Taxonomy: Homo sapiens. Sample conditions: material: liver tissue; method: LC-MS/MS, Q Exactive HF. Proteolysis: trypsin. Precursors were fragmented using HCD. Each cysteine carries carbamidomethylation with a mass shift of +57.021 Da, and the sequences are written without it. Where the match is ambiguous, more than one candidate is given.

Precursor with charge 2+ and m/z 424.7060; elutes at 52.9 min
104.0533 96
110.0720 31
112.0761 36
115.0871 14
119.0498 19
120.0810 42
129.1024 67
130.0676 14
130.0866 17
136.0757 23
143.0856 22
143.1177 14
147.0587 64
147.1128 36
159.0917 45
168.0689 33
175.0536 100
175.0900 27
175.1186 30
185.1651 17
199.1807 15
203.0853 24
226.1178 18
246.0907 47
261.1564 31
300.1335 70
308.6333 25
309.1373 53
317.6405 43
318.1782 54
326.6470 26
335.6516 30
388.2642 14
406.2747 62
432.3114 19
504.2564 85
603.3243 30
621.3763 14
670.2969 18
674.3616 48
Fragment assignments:
* 104.0533 = Imm-M
* 129.1024 = y1-H2O
* 130.0866 = y1-NH3
* 147.0587 = a1
* 147.1128 = y1
* 159.0917 = Imm-W
* 175.0536 = b1
* 246.0907 = b2
* 261.1564 = y2
* 318.1782 = y3
* 504.2564 = y4
* 603.3243 = y5
* 674.3616 = y6
Interpretation: [Carbamyl]-MAVWGNK (99%)
PTMs: carbamylation on the N-terminus | Elemental formula: C37H57N11O10S | Share of listed intensity explained: 49% | Cleavages seen: 6 of 6 | Precursor neutral mass: 847.397 Da